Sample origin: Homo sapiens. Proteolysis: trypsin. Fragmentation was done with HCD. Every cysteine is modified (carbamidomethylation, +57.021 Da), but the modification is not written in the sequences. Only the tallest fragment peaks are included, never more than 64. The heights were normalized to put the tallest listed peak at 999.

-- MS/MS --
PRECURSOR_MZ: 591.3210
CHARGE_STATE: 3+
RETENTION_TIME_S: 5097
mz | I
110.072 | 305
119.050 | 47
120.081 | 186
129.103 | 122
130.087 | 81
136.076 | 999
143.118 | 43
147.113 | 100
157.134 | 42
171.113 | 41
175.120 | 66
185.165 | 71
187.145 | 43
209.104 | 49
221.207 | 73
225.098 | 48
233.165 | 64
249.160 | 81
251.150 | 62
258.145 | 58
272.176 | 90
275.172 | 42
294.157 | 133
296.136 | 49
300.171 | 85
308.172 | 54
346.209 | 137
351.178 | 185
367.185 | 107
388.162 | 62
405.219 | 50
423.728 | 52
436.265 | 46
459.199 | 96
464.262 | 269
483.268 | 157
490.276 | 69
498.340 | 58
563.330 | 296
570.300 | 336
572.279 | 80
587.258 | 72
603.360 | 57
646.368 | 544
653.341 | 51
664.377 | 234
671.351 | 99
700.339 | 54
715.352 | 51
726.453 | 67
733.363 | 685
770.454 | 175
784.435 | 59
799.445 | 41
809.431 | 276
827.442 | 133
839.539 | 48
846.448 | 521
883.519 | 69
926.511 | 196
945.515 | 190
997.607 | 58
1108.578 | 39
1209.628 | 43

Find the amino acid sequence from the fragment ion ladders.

A neutral mass of 1770.941 Da follows from the precursor at m/z 591.3210 with charge 3+.

For the y series, read from the C-terminus and start from water plus a proton (19.018):
y1 147.113: +128.095 = K
y2 275.172: +128.059 = Q
y3 346.209: +71.037 = A
y4 483.268: +137.059 = H
y5 570.300: +87.032 = S
y6 733.363: +163.063 = Y
y7 846.448: +113.085 = L/I
y8 945.515: +99.067 = V
y9 1108.578: +163.063 = Y
y10 1209.628: +101.050 = T
Interval from the last y ion to the full peptide (MH+): 562.32 = a gap (residues unknown)

b series, reading in from the N-terminus, initial value a proton (1.007):
b2 294.157: +293.150 = possibly H + R
b3 351.178: +57.021 = G
b4 464.262: +113.084 = L/I
b5 563.330: +99.068 = V
b6 664.377: +101.047 = T
b7 827.442: +163.065 = Y
b8 926.511: +99.069 = V

The steps fix (293.150 Da)GLVTYVLYSHAQK, where a mass stands for residues that they leave open. Any L could be I.

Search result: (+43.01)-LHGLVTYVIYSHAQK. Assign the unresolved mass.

293.150: (+43.01)-LH, 293.149 by calculation
Its calculated mass is 1770.942 Da, and the precursor gives 1770.941.

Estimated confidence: secure, 99%
Identified fragments: imm(H) (110.07), a1 (129.10), y1-NH3 (130.09), imm(Y) (136.08), internal GL-CO (143.12), y1 (147.11), internal GL (171.11), internal HA (209.10), internal SH (225.10), y2-NH3 (258.15), y2 (275.17), b2 (294.16), internal SHA (296.14), internal HGL (308.17), y3 (346.21), b3 (351.18), y6++ (367.19), internal YSH (388.16), b7-H2O++ (405.22), y7++ (423.73), a4 (436.27), internal YSHA (459.20), b4 (464.26), y4 (483.27), b5 (563.33), y5 (570.30), b6-H2O (646.37), b6 (664.38), y6-H2O (715.35), y6 (733.36), a7 (799.45), b7-H2O (809.43), b7 (827.44), y7 (846.45), b8 (926.51), y8 (945.52), y9 (1108.58), y10 (1209.63)